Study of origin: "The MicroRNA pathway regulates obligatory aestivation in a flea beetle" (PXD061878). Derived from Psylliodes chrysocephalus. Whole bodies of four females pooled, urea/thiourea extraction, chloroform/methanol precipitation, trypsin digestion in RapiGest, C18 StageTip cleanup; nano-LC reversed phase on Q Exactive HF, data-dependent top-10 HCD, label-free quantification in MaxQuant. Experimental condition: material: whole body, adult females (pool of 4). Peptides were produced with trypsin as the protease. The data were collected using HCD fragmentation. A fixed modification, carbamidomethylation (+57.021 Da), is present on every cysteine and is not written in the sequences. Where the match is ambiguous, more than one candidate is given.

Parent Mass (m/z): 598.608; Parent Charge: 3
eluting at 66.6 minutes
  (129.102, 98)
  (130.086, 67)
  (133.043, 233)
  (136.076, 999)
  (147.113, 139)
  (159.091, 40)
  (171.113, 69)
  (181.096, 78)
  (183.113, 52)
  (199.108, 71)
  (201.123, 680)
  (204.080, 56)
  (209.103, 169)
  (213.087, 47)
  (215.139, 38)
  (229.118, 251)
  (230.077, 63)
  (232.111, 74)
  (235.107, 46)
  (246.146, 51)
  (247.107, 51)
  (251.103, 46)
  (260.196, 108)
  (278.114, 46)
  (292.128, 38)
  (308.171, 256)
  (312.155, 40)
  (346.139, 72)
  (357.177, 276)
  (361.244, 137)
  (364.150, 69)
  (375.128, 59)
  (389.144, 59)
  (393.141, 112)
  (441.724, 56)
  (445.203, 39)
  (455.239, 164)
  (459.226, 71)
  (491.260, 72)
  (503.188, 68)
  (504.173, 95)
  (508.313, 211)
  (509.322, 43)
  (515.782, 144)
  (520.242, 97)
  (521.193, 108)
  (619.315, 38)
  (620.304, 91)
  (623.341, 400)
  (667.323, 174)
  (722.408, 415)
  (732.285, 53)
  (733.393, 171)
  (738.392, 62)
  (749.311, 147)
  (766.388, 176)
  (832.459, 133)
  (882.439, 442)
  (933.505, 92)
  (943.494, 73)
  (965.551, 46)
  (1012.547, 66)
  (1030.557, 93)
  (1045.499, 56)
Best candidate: DLQYNDYCVDFTLK 99%
PTMs: only the fixed ones
Elemental formula: C80H116N18O27S
Monoisotopic mass: 1792.7978 Da
Explained intensity: 62%
Bonds covered: 11 of 13
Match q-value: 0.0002
Protein match: Apolipophorin (PSYICH_LOCUS3168, A0A9P0CET2)
Location: 3268-3281
Stretches of unproven order: D1-L2, N5-D6
Matched peaks: 136.08 = imm(Y), 201.12 = a2, 882.44 = y7, 722.41 = y6, 623.34 = y5, 357.18 = b3, 229.12 = b2, 133.04 = imm(C(cam)), 508.31 = y4, 749.31 = b6, 147.11 = y1, 361.24 = y3, 393.14 = internal YND, 260.20 = y2, 129.10 = y1-H2O, 520.24 = b4, 346.14 = internal DFT-H2O, 364.15 = internal DFT, 130.09 = y1-NH3, 230.08 = internal ND, 441.72 = y7 2+, 1045.50 = y8, 732.29 = b6-NH3, 246.15 = y4-NH3 2+, 278.11 = internal YN, 292.13 = internal QY, 215.14 = internal TL